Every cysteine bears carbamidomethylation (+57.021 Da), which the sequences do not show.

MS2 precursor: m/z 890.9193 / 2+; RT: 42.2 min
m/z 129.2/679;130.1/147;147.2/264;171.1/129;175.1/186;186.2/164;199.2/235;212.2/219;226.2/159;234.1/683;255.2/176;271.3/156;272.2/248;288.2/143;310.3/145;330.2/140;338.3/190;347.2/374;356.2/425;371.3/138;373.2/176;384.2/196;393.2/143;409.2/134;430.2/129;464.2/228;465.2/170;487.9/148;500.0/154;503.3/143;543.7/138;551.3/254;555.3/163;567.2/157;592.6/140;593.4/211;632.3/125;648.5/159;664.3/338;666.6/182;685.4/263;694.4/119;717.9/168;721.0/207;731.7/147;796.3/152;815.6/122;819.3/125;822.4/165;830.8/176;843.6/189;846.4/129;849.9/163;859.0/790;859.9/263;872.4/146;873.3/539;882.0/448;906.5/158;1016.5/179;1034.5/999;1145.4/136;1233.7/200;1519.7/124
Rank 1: GGTGM(ox)QAQPDRDGFLSK [99%]
Modified residues: oxidation on M5
Elemental formula: C73H117N23O27S
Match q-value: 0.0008
Observed mass: 1779.824 Da
Residues the ladder does not order: G1-Q6, A7-Q8, P9-D10, R11-D12, G13-F14
Annotated peaks: 129.2 y_1-H2O+, 147.2 y_1+, 234.1 y_2+, 255.2 b_4-H2O+, 330.2 y_3-NH3+, 347.2 y_3+, 551.3 y_5+, 717.9 b_14++, 822.4 y_7+, 882.0 precursor-H2O++, 1016.5 y_9-H2O+, 1034.5 y_9+, 1233.7 y_11+, 1519.7 a_15+

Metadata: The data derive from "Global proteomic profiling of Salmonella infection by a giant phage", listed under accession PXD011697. Species sampled: Salmonella phage SPN3US. Experimental condition: material: cells; medium: M9CA medium with glucose. Proteolysis was carried out with trypsin. Mass spectrometer: Orbitrap Fusion Lumos. MS2 resolution: low (0.5 m/z tolerance).